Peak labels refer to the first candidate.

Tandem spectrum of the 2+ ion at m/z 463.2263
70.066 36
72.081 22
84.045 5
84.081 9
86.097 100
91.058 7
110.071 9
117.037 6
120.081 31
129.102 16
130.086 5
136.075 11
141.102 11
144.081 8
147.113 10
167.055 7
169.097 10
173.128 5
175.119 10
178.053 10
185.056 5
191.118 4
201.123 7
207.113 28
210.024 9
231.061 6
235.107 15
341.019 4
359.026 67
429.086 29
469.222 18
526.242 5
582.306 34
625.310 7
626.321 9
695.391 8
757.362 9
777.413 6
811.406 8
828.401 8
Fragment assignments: y1 +R at 175.119, y3 +MY at 469.222, y4 +I at 582.306, y5 +I at 695.391, b2 +DD at 231.061, imm(L/I) at 86.097, imm(Y) at 136.075
Peptide matches:
1. DDIIMYR [fairly high]
Mods: none
Molecular formula: C40H64N10O13S
Calculated monoisotopic mass: 924.4375 Da
Precursor error: +0.6 ppm
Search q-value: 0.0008
Order taken from the database: M5-Y6

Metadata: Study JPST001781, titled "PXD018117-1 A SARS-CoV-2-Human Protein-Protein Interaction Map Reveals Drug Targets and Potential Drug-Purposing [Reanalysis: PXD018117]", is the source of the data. Tagged SARS-CoV-2 proteins expressed in human cells, affinity purified with interacting host proteins, digested and analysed by LC-MS/MS on a Q Exactive Plus; results processed with MaxQuant. Enzyme: trypsin. Recorded on Q Exactive Plus.